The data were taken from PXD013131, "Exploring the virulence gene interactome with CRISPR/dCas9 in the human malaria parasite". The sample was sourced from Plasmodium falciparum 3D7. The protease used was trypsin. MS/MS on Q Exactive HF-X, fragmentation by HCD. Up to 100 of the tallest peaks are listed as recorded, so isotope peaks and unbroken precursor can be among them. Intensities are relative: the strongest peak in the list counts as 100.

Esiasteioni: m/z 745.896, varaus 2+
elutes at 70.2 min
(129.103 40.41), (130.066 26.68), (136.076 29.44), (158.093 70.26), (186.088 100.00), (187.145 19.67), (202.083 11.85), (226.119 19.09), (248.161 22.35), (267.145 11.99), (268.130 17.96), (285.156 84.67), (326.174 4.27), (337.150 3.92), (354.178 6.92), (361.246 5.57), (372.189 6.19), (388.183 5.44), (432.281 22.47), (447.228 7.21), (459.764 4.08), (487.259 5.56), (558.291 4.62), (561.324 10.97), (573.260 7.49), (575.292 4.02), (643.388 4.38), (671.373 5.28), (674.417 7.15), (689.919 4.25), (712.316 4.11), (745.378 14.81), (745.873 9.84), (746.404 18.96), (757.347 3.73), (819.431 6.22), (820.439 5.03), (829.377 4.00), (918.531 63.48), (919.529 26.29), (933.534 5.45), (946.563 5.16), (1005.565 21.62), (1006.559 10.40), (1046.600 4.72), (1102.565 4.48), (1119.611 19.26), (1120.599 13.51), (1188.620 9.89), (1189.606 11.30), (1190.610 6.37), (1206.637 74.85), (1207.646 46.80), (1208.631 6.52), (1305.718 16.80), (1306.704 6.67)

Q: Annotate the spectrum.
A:
m/z 248.161: y2
m/z 361.246: y3
m/z 432.281: y4
m/z 561.324: y5
m/z 674.417: y6
m/z 918.531: y8
m/z 459.764: y8 2+
m/z 1005.565: y9
m/z 1119.611: y10
m/z 1206.637: y11
m/z 1305.718: y12
m/z 186.088: b2
m/z 285.156: b3
m/z 372.189: b4
m/z 573.260: b6
m/z 129.103: y1-H2O
m/z 1102.565: y10-NH3
m/z 1188.620: y11-H2O
m/z 1189.606: y11-NH3
m/z 267.145: b3-H2O
m/z 268.130: b3-NH3
m/z 354.178: b4-H2O
m/z 158.093: a2
m/z 202.083: internal-SN
m/z 388.183: internal-VSNS
m/z 487.259: internal-PFLE
m/z 558.291: internal-PFLEA
m/z 671.373: internal-PFLEAL
m/z 919.529: y8 iso1
m/z 1190.610: y11-NH3 iso1
m/z 1207.646: y11 iso1

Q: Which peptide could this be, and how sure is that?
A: NAVSNSPFLEALTK (high)

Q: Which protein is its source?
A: Heat shock protein 90 (PF3D7_0708400, Q8IC05), residues 519 to 532.